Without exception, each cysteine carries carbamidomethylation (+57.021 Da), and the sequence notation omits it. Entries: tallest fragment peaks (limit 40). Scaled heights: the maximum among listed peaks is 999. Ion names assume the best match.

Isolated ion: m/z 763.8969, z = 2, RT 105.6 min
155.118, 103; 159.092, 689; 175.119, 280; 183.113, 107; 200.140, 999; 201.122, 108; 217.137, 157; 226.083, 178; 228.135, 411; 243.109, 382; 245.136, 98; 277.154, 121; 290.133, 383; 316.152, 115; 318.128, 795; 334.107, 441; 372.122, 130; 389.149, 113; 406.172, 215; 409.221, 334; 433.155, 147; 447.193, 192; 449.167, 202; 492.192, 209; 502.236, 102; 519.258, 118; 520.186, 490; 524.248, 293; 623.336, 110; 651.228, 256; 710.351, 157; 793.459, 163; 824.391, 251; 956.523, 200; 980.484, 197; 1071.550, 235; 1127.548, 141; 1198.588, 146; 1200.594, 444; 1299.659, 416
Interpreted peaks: 175.119 y1+, 200.140 a2+, 228.135 b2+, 793.459 y7+, 956.523 y8+, 1071.550 y9+, 1200.594 y10+, 1299.659 y11+
Sequences that fit:
  NIVEDYSFGTLLR, 99%
Modified residues: none
Elemental formula: C69H107N17O22
Calculated monoisotopic mass: 1525.7777 Da
Precursor mass error: +1.0 ppm
Explained intensity: 30%
Bond coverage: 6 of 12
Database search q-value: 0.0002
Protein: Polysaccharide biosynthesis domain-containing protein (A0A8R2R4C3)
Position in protein: 92-104
Residues whose order the peaks leave open: N1-I2, S7-L12

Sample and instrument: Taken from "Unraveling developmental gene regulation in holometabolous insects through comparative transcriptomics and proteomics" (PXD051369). Sample: Bombyx mori. Conditions of this sample: material: whole animal; time: egg, freshly laid (white); stage: egg. Proteolysis: trypsin. Acquisition: HCD on Orbitrap Exploris 480.